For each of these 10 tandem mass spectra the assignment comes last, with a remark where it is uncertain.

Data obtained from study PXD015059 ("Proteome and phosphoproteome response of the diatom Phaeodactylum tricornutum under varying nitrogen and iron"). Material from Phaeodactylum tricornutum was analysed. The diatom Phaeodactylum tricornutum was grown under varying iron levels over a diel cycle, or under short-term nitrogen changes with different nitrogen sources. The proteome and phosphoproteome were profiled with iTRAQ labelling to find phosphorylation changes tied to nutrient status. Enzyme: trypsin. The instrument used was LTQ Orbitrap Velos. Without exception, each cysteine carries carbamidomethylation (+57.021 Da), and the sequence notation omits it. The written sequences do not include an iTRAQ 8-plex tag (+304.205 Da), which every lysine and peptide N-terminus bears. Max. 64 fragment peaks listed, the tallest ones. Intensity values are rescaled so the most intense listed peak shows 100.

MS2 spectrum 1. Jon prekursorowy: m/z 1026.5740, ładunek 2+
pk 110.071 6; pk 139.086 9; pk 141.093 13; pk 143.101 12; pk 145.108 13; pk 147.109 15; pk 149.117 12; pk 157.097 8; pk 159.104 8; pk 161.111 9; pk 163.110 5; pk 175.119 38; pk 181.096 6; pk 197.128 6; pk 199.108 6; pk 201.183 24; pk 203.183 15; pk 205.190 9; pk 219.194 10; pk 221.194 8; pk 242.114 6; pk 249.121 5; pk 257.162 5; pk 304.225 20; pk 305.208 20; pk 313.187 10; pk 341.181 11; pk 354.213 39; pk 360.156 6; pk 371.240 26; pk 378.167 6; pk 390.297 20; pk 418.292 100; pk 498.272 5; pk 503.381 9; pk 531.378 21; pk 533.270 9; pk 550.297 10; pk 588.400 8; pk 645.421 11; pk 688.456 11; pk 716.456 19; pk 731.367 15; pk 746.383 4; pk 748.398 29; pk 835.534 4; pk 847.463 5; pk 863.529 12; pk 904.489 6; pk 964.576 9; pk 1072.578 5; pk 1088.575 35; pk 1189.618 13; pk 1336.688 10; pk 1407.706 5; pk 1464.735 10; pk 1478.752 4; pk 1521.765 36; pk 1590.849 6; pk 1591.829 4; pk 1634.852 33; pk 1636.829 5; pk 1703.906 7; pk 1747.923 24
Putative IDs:
  LLGGAFTPSGVP(ox)TYPVR [unlikely, 25%]
  LLGGAFTPSGVPTYP(ox)VR [unlikely, 5%]
  another sequence or form [likely, 70%]
Same sequence; the site is what is uncertain.
Measured neutral mass: 2051.133 Da
Peak labels (top candidate): [(418.292, "b1"), (354.213, "y3-NH3"), (175.119, "y1"), (1521.765, "y15"), (1088.575, "y10"), (1634.852, "y16"), (748.398, "y6"), (371.240, "y3"), (531.378, "b2"), (390.297, "a1"), (716.456, "b5"), (731.367, "y6-NH3"), (1189.618, "y11"), (863.529, "b6"), (341.181, "int(PSGV)"), (645.421, "b4"), (1336.688, "y12"), (1464.735, "y14"), (503.381, "a2"), (964.576, "b7"), (157.097, "int(GV)"), (588.400, "b3"), (242.114, "int(PSG)"), (360.156, "int(P(ox)TY-H2O)"), (378.167, "int(P(ox)TY)"), (197.128, "int(PV)"), (199.108, "int(TP)"), (904.489, "y8"), (181.096, "int(TP-H2O)"), (249.121, "int(FT)"), (1407.706, "y13"), (257.162, "y2-NH3"), (847.463, "y7"), (835.534, "a6")]

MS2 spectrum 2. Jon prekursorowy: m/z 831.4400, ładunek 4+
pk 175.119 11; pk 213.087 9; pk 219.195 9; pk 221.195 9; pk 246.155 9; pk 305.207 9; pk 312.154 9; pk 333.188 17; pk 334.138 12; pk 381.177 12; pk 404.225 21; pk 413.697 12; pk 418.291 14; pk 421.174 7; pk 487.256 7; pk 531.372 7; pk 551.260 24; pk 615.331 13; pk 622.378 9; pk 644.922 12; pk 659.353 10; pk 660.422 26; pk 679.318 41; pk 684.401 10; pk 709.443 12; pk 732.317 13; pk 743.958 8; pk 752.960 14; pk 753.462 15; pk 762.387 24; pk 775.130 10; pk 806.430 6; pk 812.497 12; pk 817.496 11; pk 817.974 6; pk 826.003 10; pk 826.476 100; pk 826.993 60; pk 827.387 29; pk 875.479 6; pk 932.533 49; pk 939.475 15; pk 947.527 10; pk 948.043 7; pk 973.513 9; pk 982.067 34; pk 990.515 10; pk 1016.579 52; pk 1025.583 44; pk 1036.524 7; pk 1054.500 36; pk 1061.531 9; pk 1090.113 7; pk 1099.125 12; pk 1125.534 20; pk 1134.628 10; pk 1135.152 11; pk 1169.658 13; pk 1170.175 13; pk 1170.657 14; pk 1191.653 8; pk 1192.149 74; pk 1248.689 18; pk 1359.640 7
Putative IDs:
  LLEPVKESFPDVSFADIFQM(ox)ASAR at M+1 [confident, 99%]
Elemental formula: C137[13C]14H237N35[15N]2O44S | Monoisotopic mass: 3320.7576 Da | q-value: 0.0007 | From protein: Plant heme peroxidase family profile domain-containing protein (PTTT1_LOCUS40768, A0A8J9TAI0) | Species: Phaeodactylum tricornutum | Measured neutral mass: 3321.731 Da (M+1 peak)
Peak labels: [(1192.149, "b16++"), (1016.579, "b13-H2O++"), (932.533, "b11++"), (1025.583, "b13++"), (679.318, "y6"), (1054.500, "y9"), (982.067, "b12++"), (827.387, "y15-NH3++"), (660.422, "b3"), (762.387, "y7-CH4SO"), (551.260, "y5"), (404.225, "y4"), (1125.534, "y10"), (1248.689, "b17++"), (333.188, "y3"), (753.462, "b8++ isotope"), (939.475, "y8"), (752.960, "b8++"), (418.291, "b1"), (334.138, "int(FAD)"), (1099.125, "b14++"), (709.443, "b7++"), (644.922, "b6++"), (413.697, "y7++"), (817.496, "b9-H2O++"), (175.119, "y1"), (1134.628, "b15++"), (246.155, "y2"), (213.087, "int(PD)"), (312.154, "int(PDV)"), (1061.531, "y10-CH4SO"), (743.958, "b8-H2O++"), (531.372, "b2"), (421.174, "int(SFAD)"), (1090.113, "b14-H2O++"), (1359.640, "y12"), (817.974, "b9-NH3++")]

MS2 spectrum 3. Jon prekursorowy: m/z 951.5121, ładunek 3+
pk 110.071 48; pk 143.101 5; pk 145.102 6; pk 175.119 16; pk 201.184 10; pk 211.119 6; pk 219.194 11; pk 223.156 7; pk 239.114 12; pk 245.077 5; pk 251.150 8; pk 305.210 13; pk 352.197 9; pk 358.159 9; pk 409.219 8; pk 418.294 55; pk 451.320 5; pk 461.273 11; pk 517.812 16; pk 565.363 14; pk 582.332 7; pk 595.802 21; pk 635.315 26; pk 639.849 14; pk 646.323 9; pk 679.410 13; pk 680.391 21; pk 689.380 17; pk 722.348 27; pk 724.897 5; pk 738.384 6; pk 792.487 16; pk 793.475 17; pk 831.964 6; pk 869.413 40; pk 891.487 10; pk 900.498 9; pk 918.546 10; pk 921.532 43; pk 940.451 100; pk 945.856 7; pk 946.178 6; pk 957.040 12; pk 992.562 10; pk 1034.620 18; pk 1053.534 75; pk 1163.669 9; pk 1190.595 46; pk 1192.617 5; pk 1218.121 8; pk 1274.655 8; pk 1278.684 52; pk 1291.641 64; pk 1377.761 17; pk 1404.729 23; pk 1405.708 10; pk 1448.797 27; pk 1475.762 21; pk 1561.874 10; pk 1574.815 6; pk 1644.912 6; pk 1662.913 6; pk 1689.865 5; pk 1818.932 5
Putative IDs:
  IFN(deam)IQLEDVAITHLAFSPEYAR [likely, 65%]
  IFNIQ(deam)LEDVAITHLAFSPEYAR [unlikely, 30%]
Same sequence; the site is what is uncertain.
From protein: Prohibitin (PHATRDRAFT_12799, B7G0J8) | Species: Phaeodactylum tricornutum | Measured neutral mass: 2851.514 Da
Peak labels (top candidate): [(940.451, "y8"), (1053.534, "y9"), (1291.641, "y11"), (418.294, "b1"), (1278.684, "b8"), (110.071, "immonium H"), (1190.595, "y10"), (921.532, "b5"), (869.413, "y7"), (722.348, "y6"), (1448.797, "b10"), (635.315, "y5"), (1404.729, "y12"), (680.391, "b3"), (595.802, "y10++"), (1475.762, "y13"), (1034.620, "b6"), (793.475, "b4"), (1377.761, "b9"), (175.119, "y1"), (565.363, "b2"), (305.210, "tag ion"), (957.040, "b14++"), (239.114, "int(TH)"), (1561.874, "b11"), (891.487, "b13-H2O++"), (992.562, "b15++"), (1163.669, "b7"), (352.197, "int(ITH)"), (358.159, "int(LED)"), (900.498, "b13++"), (646.323, "y11++"), (409.219, "y3"), (251.150, "int(HL)"), (1218.121, "y21++"), (223.156, "int(HL-CO)"), (738.384, "y13++"), (1574.815, "y14"), (1662.913, "b12"), (1644.912, "b12-H2O"), (211.119, "int(TH-CO)"), (1689.865, "y15"), (245.077, "int(ED)")]

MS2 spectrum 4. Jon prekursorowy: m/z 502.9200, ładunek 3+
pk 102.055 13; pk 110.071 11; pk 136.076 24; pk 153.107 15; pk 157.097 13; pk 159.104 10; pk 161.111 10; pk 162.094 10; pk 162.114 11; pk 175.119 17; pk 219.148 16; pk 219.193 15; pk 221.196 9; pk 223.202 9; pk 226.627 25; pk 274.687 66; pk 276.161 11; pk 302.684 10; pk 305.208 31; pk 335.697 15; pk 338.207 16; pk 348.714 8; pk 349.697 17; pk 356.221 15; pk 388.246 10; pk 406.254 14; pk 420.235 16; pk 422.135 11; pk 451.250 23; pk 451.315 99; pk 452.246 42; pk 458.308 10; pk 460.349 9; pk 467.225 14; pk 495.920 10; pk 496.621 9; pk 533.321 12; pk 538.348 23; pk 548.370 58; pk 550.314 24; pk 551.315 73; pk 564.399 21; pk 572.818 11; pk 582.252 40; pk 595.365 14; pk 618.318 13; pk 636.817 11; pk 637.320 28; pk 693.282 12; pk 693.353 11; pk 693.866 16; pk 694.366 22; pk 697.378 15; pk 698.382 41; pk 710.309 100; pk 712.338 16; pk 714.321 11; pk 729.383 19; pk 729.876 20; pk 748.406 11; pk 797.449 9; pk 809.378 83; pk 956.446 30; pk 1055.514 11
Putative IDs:
  M(ox)VFVQN(deam)YER [confident, 98%]
Elemental formula: C60[13C]7H103N16[15N]O20S | Monoisotopic mass: 1505.7491 Da | Precursor error: -7.3 ppm | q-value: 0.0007 | From protein: Uncharacterized protein (PTTT1_LOCUS30580, A0A8J9X5B4) | Species: Phaeodactylum tricornutum | Measured neutral mass: 1505.738 Da
Peak labels: [(710.309, "y5"), (809.378, "y6"), (551.315, "b2"), (452.246, "b1"), (698.382, "b3"), (582.252, "y4"), (956.446, "y7"), (136.076, "immonium Y"), (175.119, "y1"), (467.225, "y3"), (102.055, "immonium E"), (693.282, "y5-NH3"), (1055.514, "y8"), (797.449, "b4")]

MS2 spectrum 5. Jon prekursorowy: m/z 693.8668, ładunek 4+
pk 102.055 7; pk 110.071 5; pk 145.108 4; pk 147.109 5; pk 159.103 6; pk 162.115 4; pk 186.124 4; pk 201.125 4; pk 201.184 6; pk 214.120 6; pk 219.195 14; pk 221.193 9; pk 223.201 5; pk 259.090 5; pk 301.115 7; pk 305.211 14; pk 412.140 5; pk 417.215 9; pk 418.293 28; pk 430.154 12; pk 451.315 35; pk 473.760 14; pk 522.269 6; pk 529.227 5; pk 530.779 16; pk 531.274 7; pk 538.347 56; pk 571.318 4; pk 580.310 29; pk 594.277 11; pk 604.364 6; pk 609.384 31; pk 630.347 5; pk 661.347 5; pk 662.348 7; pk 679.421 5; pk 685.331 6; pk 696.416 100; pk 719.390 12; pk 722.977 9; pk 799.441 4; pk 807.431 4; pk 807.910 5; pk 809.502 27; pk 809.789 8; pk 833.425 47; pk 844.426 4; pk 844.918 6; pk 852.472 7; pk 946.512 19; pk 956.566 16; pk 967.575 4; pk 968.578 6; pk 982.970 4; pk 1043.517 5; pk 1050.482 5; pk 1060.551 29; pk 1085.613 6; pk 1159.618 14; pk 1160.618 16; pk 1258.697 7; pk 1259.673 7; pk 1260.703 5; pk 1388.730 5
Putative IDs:
  LGEDNINVVEGNEQ(deam)FISASK [possible, 50%]
  LGEDNINVVEGNEQFISASK at M+1 [unlikely, 30%]
  LGEDNINVVEGN(deam)EQFISASK [unlikely, 10%]
From protein: Serine protease 1 (PRSS1, P00760) | Species: Bos taurus | Measured neutral mass: 2771.438 Da
Peak labels (top candidate): [(696.416, "y4"), (538.347, "y2"), (833.425, "b5"), (451.315, "y1"), (609.384, "y3"), (1060.551, "b7"), (418.293, "b1"), (809.502, "y5"), (946.512, "b6"), (1160.618, "b8 isotope"), (956.566, "y6"), (1159.618, "b8"), (305.211, "tag ion"), (430.154, "int(EGNE)"), (719.390, "b4"), (301.115, "int(EGN)"), (102.055, "immonium E"), (1258.697, "b9"), (1085.613, "y7"), (604.364, "b3"), (259.090, "int(EQ(deam))"), (1043.517, "b7-NH3")]

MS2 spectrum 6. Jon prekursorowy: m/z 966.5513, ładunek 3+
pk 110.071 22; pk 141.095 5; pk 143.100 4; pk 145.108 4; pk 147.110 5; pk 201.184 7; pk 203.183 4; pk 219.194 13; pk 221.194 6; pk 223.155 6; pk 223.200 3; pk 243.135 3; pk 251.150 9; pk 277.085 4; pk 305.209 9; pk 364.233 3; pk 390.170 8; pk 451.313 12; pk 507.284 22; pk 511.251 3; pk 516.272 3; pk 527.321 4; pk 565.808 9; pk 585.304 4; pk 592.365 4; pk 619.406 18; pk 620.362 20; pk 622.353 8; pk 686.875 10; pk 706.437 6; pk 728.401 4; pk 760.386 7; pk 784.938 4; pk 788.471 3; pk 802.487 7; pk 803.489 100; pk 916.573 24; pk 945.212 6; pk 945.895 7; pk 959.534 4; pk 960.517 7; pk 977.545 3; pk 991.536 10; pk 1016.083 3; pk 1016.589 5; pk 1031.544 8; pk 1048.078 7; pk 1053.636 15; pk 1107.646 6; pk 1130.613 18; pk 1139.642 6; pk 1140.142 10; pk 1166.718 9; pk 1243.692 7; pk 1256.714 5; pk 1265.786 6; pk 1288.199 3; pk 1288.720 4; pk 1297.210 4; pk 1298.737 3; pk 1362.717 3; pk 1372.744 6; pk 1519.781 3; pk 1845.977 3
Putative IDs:
  W(ox)LPAGDAVLEM(ox)IVLHLPSPAK [probable, 90%]
Elemental formula: C120[13C]14H217N31[15N]2O35S | Monoisotopic mass: 2896.6346 Da | Precursor error: -0.9 ppm | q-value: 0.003 | From protein: Tr-type G domain-containing protein (PTTT1_LOCUS10886, A0A8J9X1A3) | Species: Phaeodactylum tricornutum | Measured neutral mass: 2896.632 Da
Peak labels: [(803.489, "y5"), (916.573, "y6"), (507.284, "b1"), (110.071, "immonium H"), (620.362, "b2"), (619.406, "y3"), (1130.613, "b8"), (1053.636, "y7"), (451.313, "y1"), (1140.142, "y19++ isotope"), (991.536, "b15++"), (251.150, "int(LH)"), (1166.718, "y8"), (390.170, "int(LEM(ox))"), (1031.544, "b7"), (1243.692, "b9"), (960.517, "b6"), (1048.078, "b16++"), (1107.646, "y19-CH4SO++"), (945.212, "precursor-CH4SO+++"), (1265.786, "y9"), (223.155, "int(LH-CO)"), (1372.744, "b10"), (706.437, "y4"), (1139.642, "y19++"), (527.321, "y7++"), (277.085, "int(EM(ox))"), (1519.781, "b11"), (364.233, "int(LHL)"), (788.471, "b4"), (243.135, "int(LE)"), (511.251, "int(PAGDAV)")]

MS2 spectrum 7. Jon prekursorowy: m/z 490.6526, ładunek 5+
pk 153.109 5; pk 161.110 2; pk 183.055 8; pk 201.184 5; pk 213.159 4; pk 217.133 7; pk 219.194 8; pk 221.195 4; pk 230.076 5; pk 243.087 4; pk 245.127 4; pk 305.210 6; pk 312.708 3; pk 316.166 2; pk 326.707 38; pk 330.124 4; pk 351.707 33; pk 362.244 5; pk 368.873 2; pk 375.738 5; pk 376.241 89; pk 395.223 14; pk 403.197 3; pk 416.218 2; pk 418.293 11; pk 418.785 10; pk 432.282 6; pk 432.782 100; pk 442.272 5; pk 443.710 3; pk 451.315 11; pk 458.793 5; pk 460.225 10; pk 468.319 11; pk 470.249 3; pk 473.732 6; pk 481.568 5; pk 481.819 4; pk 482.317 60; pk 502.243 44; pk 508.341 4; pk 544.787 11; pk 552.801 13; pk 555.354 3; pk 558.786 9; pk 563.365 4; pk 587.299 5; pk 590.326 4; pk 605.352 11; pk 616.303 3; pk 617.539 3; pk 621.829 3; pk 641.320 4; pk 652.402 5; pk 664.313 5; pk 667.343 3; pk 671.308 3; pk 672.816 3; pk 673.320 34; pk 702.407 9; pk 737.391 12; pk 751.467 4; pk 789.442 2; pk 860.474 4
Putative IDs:
  HLM(ox)EDGLGGDPFASPD(-h2o)GK [probable, 90%]
Elemental formula: C93[13C]14H165N27[15N]2O34S | Monoisotopic mass: 2448.2205 Da | Precursor error: +2.5 ppm | From protein: Iron starvation induced protein (ISIP1, B7GA90) | Species: Phaeodactylum tricornutum | Measured neutral mass: 2448.227 Da
Peak labels: [(502.243, "b6++"), (673.320, "b10++"), (351.707, "y4++"), (395.223, "y5++"), (552.801, "y8++"), (451.315, "y1"), (605.352, "y3"), (702.407, "y4"), (558.786, "b7++"), (473.732, "b5++"), (305.210, "tag ion"), (230.076, "int(GGD)"), (664.313, "b10-H2O++"), (442.272, "b1"), (587.299, "b8++"), (860.474, "y6"), (508.341, "y2"), (555.354, "b2"), (667.343, "y11++"), (403.197, "int(PFAS)"), (316.166, "int(PFA)"), (416.218, "b4++"), (789.442, "y5")]

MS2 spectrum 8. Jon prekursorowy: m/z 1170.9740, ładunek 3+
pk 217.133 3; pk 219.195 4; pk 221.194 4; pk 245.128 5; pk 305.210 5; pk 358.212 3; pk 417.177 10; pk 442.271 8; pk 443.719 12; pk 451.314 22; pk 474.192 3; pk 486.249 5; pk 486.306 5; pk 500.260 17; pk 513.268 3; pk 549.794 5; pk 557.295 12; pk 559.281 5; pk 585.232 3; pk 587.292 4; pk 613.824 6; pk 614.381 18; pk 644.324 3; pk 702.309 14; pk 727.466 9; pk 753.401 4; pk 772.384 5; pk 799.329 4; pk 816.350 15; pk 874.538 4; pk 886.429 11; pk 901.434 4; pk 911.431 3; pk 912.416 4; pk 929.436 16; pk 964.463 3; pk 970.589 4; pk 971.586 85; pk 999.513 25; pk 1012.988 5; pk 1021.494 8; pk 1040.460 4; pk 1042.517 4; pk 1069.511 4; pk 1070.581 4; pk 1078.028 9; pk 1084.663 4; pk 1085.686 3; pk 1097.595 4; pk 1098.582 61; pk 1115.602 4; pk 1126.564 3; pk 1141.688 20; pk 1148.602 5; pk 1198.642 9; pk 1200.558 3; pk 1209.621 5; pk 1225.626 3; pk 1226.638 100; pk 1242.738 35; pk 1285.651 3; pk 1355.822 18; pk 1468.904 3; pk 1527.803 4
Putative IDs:
  HDSQNLVQPGFDGLN(deam)NLITGLPFLYK at M+1 [likely, 70%]
  HDSQNLVQPGFDGLNN(deam)LITGLPFLYK at M+1 [unlikely, 20%]
From protein: Protein fucoxanthin chlorophyll a/c protein (PTTT1_LOCUS22645, A0A8J9S671) | Species: Phaeodactylum tricornutum | Measured neutral mass: 3509.900 Da (M+1 peak)
Peak labels (top candidate): [(1226.638, "b8"), (971.586, "y5"), (1098.582, "b7"), (1242.738, "y8"), (999.513, "b6"), (451.314, "y1"), (1141.688, "y7"), (614.381, "y2"), (1355.822, "y9"), (500.260, "b6++"), (443.719, "b5++"), (557.295, "b2"), (886.429, "b5"), (417.177, "int(PGFD)"), (1198.642, "a8"), (1078.028, "b17++"), (727.466, "y3"), (1021.494, "b16++"), (442.271, "b1"), (613.824, "b8++"), (245.128, "int(PF)"), (772.384, "b4"), (1012.988, "b16-NH3++"), (305.210, "tag ion"), (549.794, "b7++"), (1209.621, "b8-NH3"), (1084.663, "y6"), (1070.581, "a7"), (874.538, "y4"), (1069.511, "b17-NH3++"), (358.212, "int(LPF)"), (964.463, "b15++"), (217.133, "int(PF-CO)"), (644.324, "b3"), (1468.904, "y10")]

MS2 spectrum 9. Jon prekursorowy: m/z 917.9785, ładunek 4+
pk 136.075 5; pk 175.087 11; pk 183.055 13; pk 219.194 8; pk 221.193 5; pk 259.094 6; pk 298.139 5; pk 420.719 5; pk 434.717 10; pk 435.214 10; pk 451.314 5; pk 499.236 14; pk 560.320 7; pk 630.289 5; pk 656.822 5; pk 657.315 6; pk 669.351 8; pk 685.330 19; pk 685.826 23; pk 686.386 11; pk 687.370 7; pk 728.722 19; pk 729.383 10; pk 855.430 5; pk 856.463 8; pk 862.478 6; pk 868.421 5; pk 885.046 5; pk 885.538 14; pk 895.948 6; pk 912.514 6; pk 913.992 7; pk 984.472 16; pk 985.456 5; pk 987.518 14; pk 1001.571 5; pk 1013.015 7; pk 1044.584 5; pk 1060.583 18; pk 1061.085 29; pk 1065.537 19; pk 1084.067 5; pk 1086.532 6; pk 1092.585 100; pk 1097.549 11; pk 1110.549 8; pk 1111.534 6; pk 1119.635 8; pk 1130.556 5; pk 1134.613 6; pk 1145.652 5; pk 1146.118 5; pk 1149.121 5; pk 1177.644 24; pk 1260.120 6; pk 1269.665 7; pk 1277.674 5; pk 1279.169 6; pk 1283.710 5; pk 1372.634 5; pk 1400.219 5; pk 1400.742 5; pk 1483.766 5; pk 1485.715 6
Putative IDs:
  NSYWELW(diox)GLPLFDVKDPASVM(ox)FELR [possible, 40%]
  another sequence or form [possible, 60%]
Measured neutral mass: 3667.885 Da
Peak labels: [(1092.585, "y16++"), (1061.085, "y16-CH4SO++ isotope"), (1177.644, "y18++"), (1065.537, "y9"), (728.722, "y16+++"), (1060.583, "y16-CH4SO++"), (984.472, "b5"), (987.518, "y14++"), (1097.549, "b6"), (856.463, "y12++"), (669.351, "b3"), (913.992, "y13++"), (1485.715, "b9"), (1372.634, "b8"), (1277.674, "y19-H2O++"), (1084.067, "y16-NH3++"), (1149.121, "y17++"), (136.075, "immonium Y"), (855.430, "b4")]

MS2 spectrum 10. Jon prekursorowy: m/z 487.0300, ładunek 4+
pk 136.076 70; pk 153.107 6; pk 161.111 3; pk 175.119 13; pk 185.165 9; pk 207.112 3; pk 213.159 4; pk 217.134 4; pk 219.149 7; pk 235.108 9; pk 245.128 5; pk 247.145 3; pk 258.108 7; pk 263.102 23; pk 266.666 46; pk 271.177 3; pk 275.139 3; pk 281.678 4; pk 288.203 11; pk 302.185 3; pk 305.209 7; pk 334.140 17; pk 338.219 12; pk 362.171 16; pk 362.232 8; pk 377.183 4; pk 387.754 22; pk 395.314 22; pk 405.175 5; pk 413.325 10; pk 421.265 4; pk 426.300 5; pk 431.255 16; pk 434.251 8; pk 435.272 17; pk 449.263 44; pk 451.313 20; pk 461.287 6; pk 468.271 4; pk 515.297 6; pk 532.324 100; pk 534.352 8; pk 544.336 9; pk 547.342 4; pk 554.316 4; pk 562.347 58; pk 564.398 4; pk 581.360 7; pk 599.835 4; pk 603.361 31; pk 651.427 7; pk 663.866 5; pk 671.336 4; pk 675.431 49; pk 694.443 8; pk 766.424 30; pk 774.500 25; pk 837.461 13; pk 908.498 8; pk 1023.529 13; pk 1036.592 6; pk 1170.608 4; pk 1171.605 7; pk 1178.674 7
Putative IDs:
  GSILVFDAAYAPFIR at M+1 [confident, 99%]
Elemental formula: C86[13C]7H142N21[15N]O23 | Monoisotopic mass: 1943.0823 Da | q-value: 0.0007 | From protein: Aminotransferase class I/classII large domain-containing protein (PHATRDRAFT_22909, B7G959) | Species: Phaeodactylum tricornutum | Measured neutral mass: 1944.091 Da (M+1 peak)
Peak labels: [(532.324, "y4"), (136.076, "immonium Y"), (562.347, "b3"), (675.431, "b4"), (266.666, "y4++"), (449.263, "b2"), (603.361, "y5"), (766.424, "y6"), (774.500, "b5"), (263.102, "int(FD)"), (334.140, "int(FDA)"), (435.272, "y3"), (362.171, "int(VFD)"), (431.255, "b2-H2O"), (1023.529, "y9"), (175.119, "y1"), (837.461, "y7"), (288.203, "y2"), (235.108, "int(AY)"), (185.165, "int(LV-CO)"), (544.336, "b3-H2O"), (362.232, "b1"), (908.498, "y8"), (534.352, "a3"), (258.108, "int(DAA)"), (1171.605, "y10 isotope"), (1178.674, "b9"), (219.149, "int(VF-CO)"), (515.297, "y4-NH3"), (1036.592, "b7"), (405.175, "int(FDAA)"), (245.128, "int(PF)"), (1170.608, "y10"), (421.265, "a2"), (377.183, "int(AAYA)"), (213.159, "int(LV)"), (217.134, "int(PF-CO)"), (207.112, "int(AY-CO)"), (271.177, "y2-NH3"), (302.185, "y5++"), (247.145, "int(VF)")]